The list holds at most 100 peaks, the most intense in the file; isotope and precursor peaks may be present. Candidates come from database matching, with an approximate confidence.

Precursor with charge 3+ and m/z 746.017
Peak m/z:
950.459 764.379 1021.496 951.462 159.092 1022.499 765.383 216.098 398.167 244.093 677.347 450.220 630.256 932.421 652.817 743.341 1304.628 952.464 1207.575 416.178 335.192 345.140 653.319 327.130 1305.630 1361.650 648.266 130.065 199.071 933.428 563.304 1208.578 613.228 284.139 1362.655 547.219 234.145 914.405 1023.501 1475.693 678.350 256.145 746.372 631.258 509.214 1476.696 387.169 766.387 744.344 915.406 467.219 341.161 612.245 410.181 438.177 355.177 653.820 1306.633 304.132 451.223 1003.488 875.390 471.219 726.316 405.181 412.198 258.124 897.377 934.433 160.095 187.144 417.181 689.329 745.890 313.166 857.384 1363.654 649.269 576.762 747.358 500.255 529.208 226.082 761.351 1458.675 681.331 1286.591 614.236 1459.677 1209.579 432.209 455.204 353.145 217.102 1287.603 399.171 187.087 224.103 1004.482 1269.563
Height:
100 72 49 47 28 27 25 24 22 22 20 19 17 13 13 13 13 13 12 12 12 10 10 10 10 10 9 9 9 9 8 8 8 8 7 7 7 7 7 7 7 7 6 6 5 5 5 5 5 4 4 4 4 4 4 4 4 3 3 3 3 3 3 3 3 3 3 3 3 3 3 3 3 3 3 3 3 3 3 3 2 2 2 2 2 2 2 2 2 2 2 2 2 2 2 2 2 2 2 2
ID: GE(cam)TAMTINGPWAWSNIDTSK
How sure: about even
Other possibilities: (cam)-GETAMTINGPWAWSNIDTSK (less likely)
Marked peaks, assuming the first:
950.459	y_8
764.379	y_7
1021.496	y_9
951.462	y_8 13C
1022.499	y_9 13C
765.383	y_7 13C
216.098	a_2
398.167	b_4-18
244.093	b_2
677.347	y_6
450.220	y_4
630.256	b_6-18
932.421	b_9
652.817	y_11^2
743.341	b_7-18
1304.628	y_11
952.464	y_8 13C2
1207.575	y_10
416.178	b_4
335.192	y_3
345.140	b_3
653.319	y_11^2 13C
327.130	b_3-18
1305.630	y_11 13C
1361.650	y_12
648.266	b_6
933.428	b_9 13C
563.304	y_5
1208.578	y_10 13C
284.139	internal PW
1362.655	y_12 13C
547.219	b_5
234.145	y_2
914.405	b_9-18
1023.501	y_9 13C2
1475.693	y_13
678.350	y_6 13C
256.145	internal PW-28
631.258	b_6-18 13C
1476.696	y_13 13C
766.387	y_7 13C2
744.344	b_7-18 13C
915.406	b_9-18 13C
467.219	y_8-17^2
341.161	internal GPW
355.177	internal PWA
653.820	y_11^2 13C2
1306.633	y_11 13C2
304.132	internal TAM
451.223	y_4 13C
1003.488	y_9-18
875.390	b_8
405.181	internal TAMT
412.198	internal GPWA
258.124	internal WA
934.433	b_9 13C2
417.181	b_4 13C
857.384	b_8-18
1363.654	y_12 13C2
649.269	b_6 13C
529.208	b_5-18
226.082	b_2-18
761.351	b_7
1458.675	y_13-17
681.331	y_12^2
1286.591	b_12
1459.677	y_13-17 13C
1209.579	y_10 13C2
432.209	y_4-18
455.204	internal NGPW
217.102	a_2 13C
1287.603	b_12 13C
399.171	b_4-18 13C
1269.563	b_12-17

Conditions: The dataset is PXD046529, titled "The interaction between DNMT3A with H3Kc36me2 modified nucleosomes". Sample source (organism): Homo sapiens. Sample details: material: recombinant DNMT3A1 (1-427) in complex with H3Kc36me2 nucleosomes; treatment: EDC/sulfo-NHS cross-linking; extract: gel bands above DNMT3A1 1-427, tryptic digest. The protease here was trypsin. Spectra were acquired on Orbitrap Fusion Lumos.